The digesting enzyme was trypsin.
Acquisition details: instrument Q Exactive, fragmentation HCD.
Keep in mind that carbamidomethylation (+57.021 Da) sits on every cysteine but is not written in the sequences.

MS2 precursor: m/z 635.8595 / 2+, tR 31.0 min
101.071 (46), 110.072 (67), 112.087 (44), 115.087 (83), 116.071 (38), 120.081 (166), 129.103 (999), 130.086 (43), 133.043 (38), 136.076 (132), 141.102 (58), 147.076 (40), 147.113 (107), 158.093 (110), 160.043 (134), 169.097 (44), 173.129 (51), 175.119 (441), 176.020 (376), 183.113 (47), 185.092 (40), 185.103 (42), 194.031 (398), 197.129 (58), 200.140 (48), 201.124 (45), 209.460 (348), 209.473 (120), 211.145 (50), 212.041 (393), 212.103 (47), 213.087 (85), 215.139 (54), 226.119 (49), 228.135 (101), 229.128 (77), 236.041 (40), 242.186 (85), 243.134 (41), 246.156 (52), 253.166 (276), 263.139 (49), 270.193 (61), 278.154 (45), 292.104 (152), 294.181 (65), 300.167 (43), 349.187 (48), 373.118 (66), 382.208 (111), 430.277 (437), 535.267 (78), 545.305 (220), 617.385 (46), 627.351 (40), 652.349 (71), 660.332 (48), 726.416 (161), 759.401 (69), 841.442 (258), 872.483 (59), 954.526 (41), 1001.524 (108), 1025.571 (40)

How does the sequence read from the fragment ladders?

Precursor: m/z 635.8595; charge: 2+; neutral mass: 1269.704 Da.

y series, C-terminal residue first, counted from water plus a proton (19.018):
y1 175.119: +156.101 = R
y2 246.156: +71.037 = A
y4 430.277: +184.121 = possibly A + L/I (order not shown)
y5 545.305: +115.028 = D
y6 660.332: +115.027 = D
y7 759.401: +99.069 = V
y8 872.483: +113.082 = L/I
y9 1001.524: +129.041 = E
MH+ exceeds the last y ion by 269.19, corresponding to possibly L/I + R (order not shown)

Start at 1.007 (a proton) and follow the b series from the N-terminus:
b2 270.193: +269.186 = possibly L/I + R (order not shown)
b? 726.416: +456.223 = an unassigned stretch
b? 841.442: +115.026 = D
b? 954.526: +113.084 = L/I
b? 1025.571: +71.045 = A
The last b ion falls 227.13 short of MH+ minus water, which corresponds to possibly A + R, or L/I + N, or Q + V (order not shown)

Sequence with mass gaps: <269.186>ELVDDLAAR. Any L could be I.

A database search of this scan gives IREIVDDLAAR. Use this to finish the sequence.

Gap 269.186 -> IR (269.185)
Calculated mass 1269.704 Da; observed 1269.704 Da.

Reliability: almost certain, 99%
Peak annotations: immonium R-NH3 at 112.087, y1-NH3 at 158.093, y1 at 175.119, y2-NH3 at 229.128, y2 at 246.156, b2-NH3 at 253.166, b2 at 270.193, y3-NH3 at 300.167, b3-NH3 at 382.208, y4 at 430.277, y5 at 545.305, parent-NH3^2 at 627.351, y6 at 660.332, b6 at 726.416, y7 at 759.401, b7 at 841.442, y8 at 872.483, b8 at 954.526, y9 at 1001.524, b9 at 1025.571